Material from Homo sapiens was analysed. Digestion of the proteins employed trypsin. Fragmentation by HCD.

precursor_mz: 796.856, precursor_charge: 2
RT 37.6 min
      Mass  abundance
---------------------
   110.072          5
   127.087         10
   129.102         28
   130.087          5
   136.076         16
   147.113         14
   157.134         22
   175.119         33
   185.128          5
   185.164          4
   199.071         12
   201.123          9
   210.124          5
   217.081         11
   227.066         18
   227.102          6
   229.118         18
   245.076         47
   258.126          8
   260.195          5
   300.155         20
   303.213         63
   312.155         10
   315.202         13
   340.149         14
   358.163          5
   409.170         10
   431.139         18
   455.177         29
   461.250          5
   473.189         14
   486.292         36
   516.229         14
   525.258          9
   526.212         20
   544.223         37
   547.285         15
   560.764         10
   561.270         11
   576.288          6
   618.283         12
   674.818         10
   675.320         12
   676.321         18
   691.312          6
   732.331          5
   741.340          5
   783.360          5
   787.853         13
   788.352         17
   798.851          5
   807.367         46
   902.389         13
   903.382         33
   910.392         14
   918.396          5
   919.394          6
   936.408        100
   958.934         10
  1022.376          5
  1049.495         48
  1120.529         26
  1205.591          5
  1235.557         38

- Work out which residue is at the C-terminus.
  Arginine, R.

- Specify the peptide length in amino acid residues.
  13 residues in total.

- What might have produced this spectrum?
  * EDIN[+0.9840]AIEMEEDKR (0.90)

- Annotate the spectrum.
  936.41 = y7; 303.21 = y2; 1049.50 = y8; 245.08 = b2; 807.37 = y6; 1235.56 = y10; 544.22 = b5; 175.12 = y1; 455.18 = b4-H2O; 1120.53 = y9; 157.13 = internal-AI-CO; 526.21 = b5-H2O; 300.16 = internal-IN[+0.9840]A; 676.32 = y5; 227.07 = b2-H2O; 229.12 = internal-DI; 788.35 = precursor-NH3++; 547.29 = y4; 473.19 = b4; 516.23 = a5; 340.15 = b3-H2O; 787.85 = precursor-H2O++; 675.32 = y11++ iso1; 618.28 = y10++; 561.27 = y9++ iso1; 217.08 = a2; 560.76 = y9++; 674.82 = y11++; 525.26 = y8++; 201.12 = internal-DI-CO; 919.39 = y7-NH3; 185.13 = internal-AI; 732.33 = y12++; 918.40 = y7-H2O; 358.16 = b3

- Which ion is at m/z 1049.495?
  m/z 1049.495 is labelled y8, which refers to the last 8 residues (IEMEEDKR), charge 1+.

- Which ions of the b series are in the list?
  b2, b3, b4 and b5.

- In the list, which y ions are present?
  y1, y2, y4, y5, y6, y7, y8, y9, y10, y11 and y12.